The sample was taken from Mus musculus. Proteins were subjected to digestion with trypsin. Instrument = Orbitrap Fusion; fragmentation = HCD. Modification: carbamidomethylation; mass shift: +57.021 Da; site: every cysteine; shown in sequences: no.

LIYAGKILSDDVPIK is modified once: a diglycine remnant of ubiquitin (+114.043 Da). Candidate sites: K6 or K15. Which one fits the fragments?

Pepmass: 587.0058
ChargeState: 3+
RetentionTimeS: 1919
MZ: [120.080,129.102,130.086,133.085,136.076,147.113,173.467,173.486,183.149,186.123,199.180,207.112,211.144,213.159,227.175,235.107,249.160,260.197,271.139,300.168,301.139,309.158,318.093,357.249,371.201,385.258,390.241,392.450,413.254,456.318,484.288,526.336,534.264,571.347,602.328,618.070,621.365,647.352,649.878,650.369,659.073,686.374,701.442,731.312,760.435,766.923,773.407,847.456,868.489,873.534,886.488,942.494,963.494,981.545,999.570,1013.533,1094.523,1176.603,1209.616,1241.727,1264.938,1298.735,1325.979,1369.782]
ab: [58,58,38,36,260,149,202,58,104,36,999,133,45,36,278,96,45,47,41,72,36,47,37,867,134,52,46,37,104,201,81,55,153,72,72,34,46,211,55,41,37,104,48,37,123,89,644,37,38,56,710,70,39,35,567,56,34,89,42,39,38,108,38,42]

The residue carrying it is K6: LIYAGK[GG]ILSDDVPIK. When tested against y3+ at 357.249, y7+ at 773.407 and y8+ at 886.488, the placement at K6 holds and the placement at K15 does not.

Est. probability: 0.99
Explained peaks:
129.102: y1-H2O+
130.086: y1-NH3+
136.076: imm. Y
147.113: y1+
183.149: int(PI-CO)
199.180: a2+
207.112: int(YA-CO)
211.144: int(PI)
227.175: b2+
235.107: int(YA)
260.197: y2+
300.168: int(GK[GG])
318.093: int(SDD)
357.249: y3+
390.241: b3+
413.254: int(GK[GG]I)
456.318: y4+
484.288: int(AGK[GG]I)
526.336: int(GK[GG]IL)
571.347: y5+
621.365: y10++
649.878: y11++
686.374: y6+
760.435: b6+
766.923: y13++
773.407: y7+
868.489: y8-H2O+
873.534: b7+
886.488: y8+
981.545: y9-H2O+
999.570: y9+
1241.727: y10+
1298.735: y11+
1369.782: y12+